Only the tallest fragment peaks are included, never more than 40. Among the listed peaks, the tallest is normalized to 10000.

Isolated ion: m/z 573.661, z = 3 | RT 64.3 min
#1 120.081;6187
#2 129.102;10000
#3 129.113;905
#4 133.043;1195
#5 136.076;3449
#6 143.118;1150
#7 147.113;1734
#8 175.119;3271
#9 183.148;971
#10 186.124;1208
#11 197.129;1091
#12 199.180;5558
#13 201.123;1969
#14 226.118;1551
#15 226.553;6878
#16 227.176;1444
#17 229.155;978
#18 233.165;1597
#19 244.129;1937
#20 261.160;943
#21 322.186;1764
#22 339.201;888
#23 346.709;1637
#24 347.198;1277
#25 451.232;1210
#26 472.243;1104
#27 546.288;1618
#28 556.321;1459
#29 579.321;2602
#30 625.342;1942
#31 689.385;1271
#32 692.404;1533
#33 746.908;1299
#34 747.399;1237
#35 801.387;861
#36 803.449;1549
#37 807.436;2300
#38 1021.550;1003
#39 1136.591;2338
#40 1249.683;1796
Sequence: IIDKLDTLDIKEFR
Match confidence: 0.99
PTMs: none; Chemical formula: C78H131N19O24; Matched intensity: 52%; Source protein: PAS domain S-box/diguanylate cyclase (GGDEF) domain-containing protein (Ferpe_1131, H9UCI9); Organism: Fervidobacterium pennivorans
What each peak is: 120.081 imm. F, 129.113 imm. R, 175.119 y1, 199.180 a2, 226.118 y3++, 227.176 b2, 244.129 int(DK), 322.186 y2, 346.709 y5++, 451.232 y3, 472.243 int(DKLD), 579.321 y4, 625.342 y10++, 689.385 y11++, 692.404 y5, 746.908 y12++, 803.449 y13++, 807.436 y6, 1021.550 y8, 1136.591 y9, 1249.683 y10

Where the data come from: Source organism: Fervidobacterium pennivorans DSM 9078. Recorded for this sample: strain: DSM 9078; genome: CP003260. Digestion of the proteins employed trypsin. Measurements were performed with Orbitrap Exploris 480 as the instrument.